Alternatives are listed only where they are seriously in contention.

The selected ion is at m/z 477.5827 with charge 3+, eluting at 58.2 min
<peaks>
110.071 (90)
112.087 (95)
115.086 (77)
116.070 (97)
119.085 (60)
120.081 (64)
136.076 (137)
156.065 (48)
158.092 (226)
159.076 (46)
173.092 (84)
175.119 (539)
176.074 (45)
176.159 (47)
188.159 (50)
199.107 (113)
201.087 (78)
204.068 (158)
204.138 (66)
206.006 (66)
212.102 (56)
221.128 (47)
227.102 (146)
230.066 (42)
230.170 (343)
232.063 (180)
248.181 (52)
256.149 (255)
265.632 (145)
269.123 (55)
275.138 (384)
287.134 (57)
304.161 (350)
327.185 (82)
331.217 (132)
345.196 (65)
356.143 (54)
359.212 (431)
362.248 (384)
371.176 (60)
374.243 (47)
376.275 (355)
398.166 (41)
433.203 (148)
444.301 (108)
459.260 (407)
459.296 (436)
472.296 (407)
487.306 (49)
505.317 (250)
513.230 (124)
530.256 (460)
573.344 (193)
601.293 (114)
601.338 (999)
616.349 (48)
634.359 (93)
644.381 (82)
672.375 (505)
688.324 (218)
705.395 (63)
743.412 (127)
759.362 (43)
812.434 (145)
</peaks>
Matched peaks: 175.119: y1, 304.161: y2, 433.203: y3, 530.256: y4, 265.632: y4^2, 601.293: y5, 688.324: y6, 759.362: y7, 359.212: b1, 472.296: b2, 601.338: b3, 672.375: b4, 743.412: b5, 158.092: y1-NH3, 287.134: y2-NH3, 513.230: y4-NH3, 371.176: y7-H2O^2, 812.434: b6-H2O, 331.217: a1, 444.301: a2, 573.344: a3, 644.381: a4, 159.076: internal AS, 173.092: internal EA-CO, 199.107: internal PE-CO, 201.087: internal EA, 227.102: internal PE, 356.143: internal PEE, 112.087: Imm-R-NH3, 230.170: intact tag
Peptide candidates:
- [+229.1629]-ELEAASAPEER (prob. 99%)
PTMs: a TMT 6/10/11-plex tag on the N-terminus; Monoisotopic mass: 1429.7252 Da; Precursor error: +0.8 ppm; Explained intensity: 60%; Bonds covered: 10 of 10; Residues the ladder does not order: none

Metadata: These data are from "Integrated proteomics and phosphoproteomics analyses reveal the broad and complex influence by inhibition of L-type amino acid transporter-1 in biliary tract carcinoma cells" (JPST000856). This one is from Homo sapiens. The sample was digested using trypsin. Run on Q Exactive.